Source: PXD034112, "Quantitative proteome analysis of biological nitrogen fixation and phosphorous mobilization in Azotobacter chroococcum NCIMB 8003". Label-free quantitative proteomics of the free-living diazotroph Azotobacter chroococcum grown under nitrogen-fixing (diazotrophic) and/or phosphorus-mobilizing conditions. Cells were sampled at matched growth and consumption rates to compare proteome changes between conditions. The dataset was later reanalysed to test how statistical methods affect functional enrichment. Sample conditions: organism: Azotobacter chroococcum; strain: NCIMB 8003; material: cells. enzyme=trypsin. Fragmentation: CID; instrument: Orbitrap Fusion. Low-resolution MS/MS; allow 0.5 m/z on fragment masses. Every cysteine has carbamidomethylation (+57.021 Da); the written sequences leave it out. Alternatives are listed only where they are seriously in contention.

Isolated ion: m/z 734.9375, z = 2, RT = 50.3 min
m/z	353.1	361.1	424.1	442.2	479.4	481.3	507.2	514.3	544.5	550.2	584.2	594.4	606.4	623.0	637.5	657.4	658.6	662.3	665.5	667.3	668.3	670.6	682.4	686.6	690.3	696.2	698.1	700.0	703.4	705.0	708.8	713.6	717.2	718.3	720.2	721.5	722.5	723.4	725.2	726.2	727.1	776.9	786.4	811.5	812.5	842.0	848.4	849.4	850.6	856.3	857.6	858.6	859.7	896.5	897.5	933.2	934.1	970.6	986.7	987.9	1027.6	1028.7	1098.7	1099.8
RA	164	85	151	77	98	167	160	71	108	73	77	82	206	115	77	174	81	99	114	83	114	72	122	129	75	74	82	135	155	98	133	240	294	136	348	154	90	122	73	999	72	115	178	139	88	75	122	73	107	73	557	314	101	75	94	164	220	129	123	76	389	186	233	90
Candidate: EQIAGIAEIQLKR
Conf.: 99%
Competing matches: n/a
Mods: none; Molecular formula: C64H113N19O20; Calculated monoisotopic mass: 1467.8409 Da; Backbone bonds with an ion: 9 of 12; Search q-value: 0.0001
Marked peaks:
| m/z | ion |
|---|---|
| 353.1 | b3-H2O |
| 424.1 | b4-H2O |
| 442.2 | b4 |
| 481.3 | b5-H2O |
| 514.3 | y9 2+ |
| 544.5 | y4 |
| 550.2 | y10 2+ |
| 594.4 | b6-H2O |
| 606.4 | y11 2+ |
| 657.4 | y5 |
| 670.6 | y12 2+ |
| 726.2 | precursor-H2O 2+ |
| 786.4 | y6 |
| 857.6 | y7 |
| 858.6 | y7 iso1 |
| 970.6 | y8 |
| 1027.6 | y9 |
| 1028.7 | y9 iso1 |
| 1098.7 | y10 |
| 1099.8 | y10 iso1 |